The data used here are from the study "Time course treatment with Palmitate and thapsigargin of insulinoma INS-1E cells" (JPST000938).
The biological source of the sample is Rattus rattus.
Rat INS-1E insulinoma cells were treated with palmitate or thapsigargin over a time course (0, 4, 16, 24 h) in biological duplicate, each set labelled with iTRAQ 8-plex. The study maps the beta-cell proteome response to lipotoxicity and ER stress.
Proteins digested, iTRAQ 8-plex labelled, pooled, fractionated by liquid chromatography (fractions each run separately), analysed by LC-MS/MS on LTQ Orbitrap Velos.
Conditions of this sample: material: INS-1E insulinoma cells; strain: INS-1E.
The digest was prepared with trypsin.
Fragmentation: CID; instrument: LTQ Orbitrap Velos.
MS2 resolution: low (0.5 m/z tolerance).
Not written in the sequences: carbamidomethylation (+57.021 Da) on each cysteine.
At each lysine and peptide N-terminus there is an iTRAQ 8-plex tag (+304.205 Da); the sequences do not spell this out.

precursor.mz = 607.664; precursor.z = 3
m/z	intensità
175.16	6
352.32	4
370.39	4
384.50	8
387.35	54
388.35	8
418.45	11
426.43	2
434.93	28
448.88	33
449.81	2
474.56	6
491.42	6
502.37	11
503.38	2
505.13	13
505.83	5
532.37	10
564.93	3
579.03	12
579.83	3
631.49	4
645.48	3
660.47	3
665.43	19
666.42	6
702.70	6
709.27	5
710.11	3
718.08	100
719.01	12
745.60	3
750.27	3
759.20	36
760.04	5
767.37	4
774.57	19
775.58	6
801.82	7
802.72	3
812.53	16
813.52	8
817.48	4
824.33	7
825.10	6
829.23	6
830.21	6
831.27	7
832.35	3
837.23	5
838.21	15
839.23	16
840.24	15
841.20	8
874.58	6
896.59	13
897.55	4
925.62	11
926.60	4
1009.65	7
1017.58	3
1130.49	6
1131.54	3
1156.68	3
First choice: INVNEIFYDLVR + a sodium ion in place of a proton (+21.982 Da) (site open)
Estimated probability: 0.90
Measured neutral mass: 1819.970 Da
Annotated peaks:
175.16,y1
370.39,y3-NH3
387.35,y3
388.35,y3 iso1
418.45,b1
448.88,b5++
502.37,y4
503.38,y4 iso1
505.13,b6++
532.37,b2
579.03,b7++
631.49,b3
645.48,y10++
660.47,b8++
665.43,y5
666.42,y5 iso1
718.08,b9++
745.60,b4
774.57,b10++
812.53,y6
813.52,y6 iso1
896.59,b5
897.55,b5 iso1
925.62,y7
926.60,y7 iso1
1009.65,b6
1156.68,b7